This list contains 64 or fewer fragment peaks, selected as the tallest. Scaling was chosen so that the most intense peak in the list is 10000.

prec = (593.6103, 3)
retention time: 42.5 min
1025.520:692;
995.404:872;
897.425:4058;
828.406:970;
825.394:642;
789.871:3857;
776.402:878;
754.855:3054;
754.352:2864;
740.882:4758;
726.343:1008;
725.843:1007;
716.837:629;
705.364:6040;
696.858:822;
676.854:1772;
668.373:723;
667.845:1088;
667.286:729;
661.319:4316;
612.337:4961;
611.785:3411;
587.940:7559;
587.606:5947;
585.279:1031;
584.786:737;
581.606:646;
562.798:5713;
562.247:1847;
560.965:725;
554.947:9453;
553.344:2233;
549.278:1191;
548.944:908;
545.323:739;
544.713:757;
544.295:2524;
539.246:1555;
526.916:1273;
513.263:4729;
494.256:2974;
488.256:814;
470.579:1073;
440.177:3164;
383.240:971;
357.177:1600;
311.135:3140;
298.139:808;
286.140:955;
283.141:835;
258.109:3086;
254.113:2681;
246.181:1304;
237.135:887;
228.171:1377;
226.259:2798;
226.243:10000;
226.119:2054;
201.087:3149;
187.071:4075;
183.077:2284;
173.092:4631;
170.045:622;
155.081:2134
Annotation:
246.181 → y2+ +VK
383.240 → y3+ +H
553.344 → y5+ +GL
668.373 → y6+ +D
828.406 → y7+ +C[Carbamidomethyl]
995.404 → y8+ +S[Phospho]
562.247 → y9++ +K
611.785 → y10++ +V
661.319 → y11++ +V
725.843 → y12++ +E
754.352 → y13++ +G
789.871 → y14++ +A
526.916 → y14+++
825.394 → y15++ +A
201.087 → b2+ +EA
228.171 → y2-H2O+
897.425 → y8-H3PO4+
1025.520 → y9-H3PO4+
513.263 → y9-H3PO4++
562.798 → y10-H3PO4++
612.337 → y11-H3PO4++
676.854 → y12-H3PO4++
716.837 → y12-H2O++
705.364 → y13-H3PO4++
740.882 → y14-H3PO4++
776.402 → y15-H3PO4++
183.077 → b2-H2O+
254.113 → b3-H2O+
311.135 → b4-H2O+
440.177 → b5-H2O+
539.246 → b6-H2O+
173.092 → a2+
587.606 → precursor-H2O+++
587.940 → precursor-NH3+++
187.071 → internal GE
237.135 → internal HV
258.109 → internal AGE
286.140 → internal GEV
357.177 → internal AGEV
726.343 → y12++ isotope
754.855 → y13++ isotope
Ranking:
1. EAAGEVVKS[Phospho]C[Carbamidomethyl]DGLHVK [almost certain]
Formula: C71H120N21O28PS
Calculated monoisotopic mass: 1777.8070 Da
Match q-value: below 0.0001
Order taken from the database: G12-L13, V15-K16

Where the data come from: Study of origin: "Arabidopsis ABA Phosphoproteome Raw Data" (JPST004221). In terms of species, the sample is from Arabidopsis thaliana. Experimental condition: strain: Col-0; genotype: wild type; material: root; treatment: abscisic acid (ABA); dose: 50 µM; time: 0 min; extract: phosphopeptide enrichment (HAMMOC). The proteins were cleaved with trypsin. Fragmentation: HCD; instrument: Q Exactive.